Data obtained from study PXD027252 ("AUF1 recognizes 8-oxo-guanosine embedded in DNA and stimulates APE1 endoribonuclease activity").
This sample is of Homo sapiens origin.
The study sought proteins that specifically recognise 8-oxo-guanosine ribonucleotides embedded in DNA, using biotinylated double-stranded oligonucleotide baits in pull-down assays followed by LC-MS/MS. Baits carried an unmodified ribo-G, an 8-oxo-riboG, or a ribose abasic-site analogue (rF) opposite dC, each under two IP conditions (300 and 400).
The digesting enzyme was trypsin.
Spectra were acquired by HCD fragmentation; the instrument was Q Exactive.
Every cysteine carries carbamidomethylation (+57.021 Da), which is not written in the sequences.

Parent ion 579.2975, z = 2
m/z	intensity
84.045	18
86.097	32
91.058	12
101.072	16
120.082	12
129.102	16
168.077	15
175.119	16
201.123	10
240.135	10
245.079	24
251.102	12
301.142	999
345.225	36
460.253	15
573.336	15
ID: QGVDADINGLR 0.60
Precursor neutral mass: 1156.580 Da
Fragment annotation:
84.045	18	Imm-Q-NH3
86.097	32	Imm-L/I
91.058	12	?
101.072	16	a1
120.082	12	?
129.102	16	?
168.077	15	b2-H2O
175.119	16	y1
201.123	10	?
240.135	10	?
245.079	24	?
251.102	12	?
301.142	999	?
345.225	36	y3
460.253	15	?
573.336	15	?